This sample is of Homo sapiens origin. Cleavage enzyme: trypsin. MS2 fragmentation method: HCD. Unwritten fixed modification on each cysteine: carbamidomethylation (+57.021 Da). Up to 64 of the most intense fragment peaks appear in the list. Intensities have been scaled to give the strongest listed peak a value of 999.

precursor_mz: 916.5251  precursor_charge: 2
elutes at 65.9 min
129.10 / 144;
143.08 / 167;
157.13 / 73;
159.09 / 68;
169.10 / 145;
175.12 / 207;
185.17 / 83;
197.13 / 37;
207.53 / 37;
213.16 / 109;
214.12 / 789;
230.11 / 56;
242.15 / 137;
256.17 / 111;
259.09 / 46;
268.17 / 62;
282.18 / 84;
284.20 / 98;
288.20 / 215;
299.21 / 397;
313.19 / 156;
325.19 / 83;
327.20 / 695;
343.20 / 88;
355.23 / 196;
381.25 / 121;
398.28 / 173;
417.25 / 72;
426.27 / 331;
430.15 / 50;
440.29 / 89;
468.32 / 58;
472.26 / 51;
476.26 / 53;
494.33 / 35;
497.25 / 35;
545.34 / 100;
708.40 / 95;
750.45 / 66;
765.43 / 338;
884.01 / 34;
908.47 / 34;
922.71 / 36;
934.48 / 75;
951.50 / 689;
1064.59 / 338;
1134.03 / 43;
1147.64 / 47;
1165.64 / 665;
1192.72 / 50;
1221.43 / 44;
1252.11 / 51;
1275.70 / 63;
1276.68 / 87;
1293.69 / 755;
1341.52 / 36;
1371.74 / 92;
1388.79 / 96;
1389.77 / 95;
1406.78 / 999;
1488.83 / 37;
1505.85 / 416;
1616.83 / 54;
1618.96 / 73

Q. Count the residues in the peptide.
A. 16 amino acid residues.

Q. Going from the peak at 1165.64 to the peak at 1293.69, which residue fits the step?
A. The gap amounts to 128.05; the matching residue is glutamine (Q) at residue mass 128.06.

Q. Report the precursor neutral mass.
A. Subtract 1.00728 from the m/z and multiply the result by 2: 1831.036 Da.

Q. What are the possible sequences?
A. AAALVLQTIWGYKELR
Conf.: very strong, 99%

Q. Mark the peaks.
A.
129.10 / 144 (unassigned);
143.08 / 167 (b2);
157.13 / 73 (unassigned);
159.09 / 68 (immonium W);
169.10 / 145 (unassigned);
175.12 / 207 (y1);
185.17 / 83 (LV-CO internal);
197.13 / 37 (unassigned);
207.53 / 37 (unassigned);
213.16 / 109 (LV internal);
214.12 / 789 (b3);
230.11 / 56 (QT internal);
242.15 / 137 (LQ internal);
256.17 / 111 (AAL internal);
259.09 / 46 (unassigned);
268.17 / 62 (unassigned);
282.18 / 84 (unassigned);
284.20 / 98 (ALV internal);
288.20 / 215 (y2);
299.21 / 397 (a4);
313.19 / 156 (unassigned);
325.19 / 83 (LQT-H2O internal);
327.20 / 695 (b4);
343.20 / 88 (LQT internal);
355.23 / 196 (AALV internal);
381.25 / 121 (unassigned);
398.28 / 173 (a5);
417.25 / 72 (y3);
426.27 / 331 (b5);
430.15 / 50 (unassigned);
440.29 / 89 (unassigned);
468.32 / 58 (unassigned);
472.26 / 51 (unassigned);
476.26 / 53 (unassigned);
494.33 / 35 (unassigned);
497.25 / 35 (unassigned);
545.34 / 100 (y4);
708.40 / 95 (y5);
750.45 / 66 (b8-H2O);
765.43 / 338 (y6);
884.01 / 34 (unassigned);
908.47 / 34 (unassigned);
922.71 / 36 (unassigned);
934.48 / 75 (y7-NH3);
951.50 / 689 (y7);
1064.59 / 338 (y8);
1134.03 / 43 (unassigned);
1147.64 / 47 (unassigned);
1165.64 / 665 (y9);
1192.72 / 50 (unassigned);
1221.43 / 44 (unassigned);
1252.11 / 51 (unassigned);
1275.70 / 63 (unassigned);
1276.68 / 87 (unassigned);
1293.69 / 755 (y10);
1341.52 / 36 (unassigned);
1371.74 / 92 (unassigned);
1388.79 / 96 (unassigned);
1389.77 / 95 (unassigned);
1406.78 / 999 (y11);
1488.83 / 37 (y12-NH3);
1505.85 / 416 (y12);
1616.83 / 54 (unassigned);
1618.96 / 73 (unassigned)

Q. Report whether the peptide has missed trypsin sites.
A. Missed cleavage count: 1; located after K13.

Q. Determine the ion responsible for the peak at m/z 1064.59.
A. Ion y8 is the peak at m/z 1064.59: the last 8 residues (IWGYKELR), charge 1+.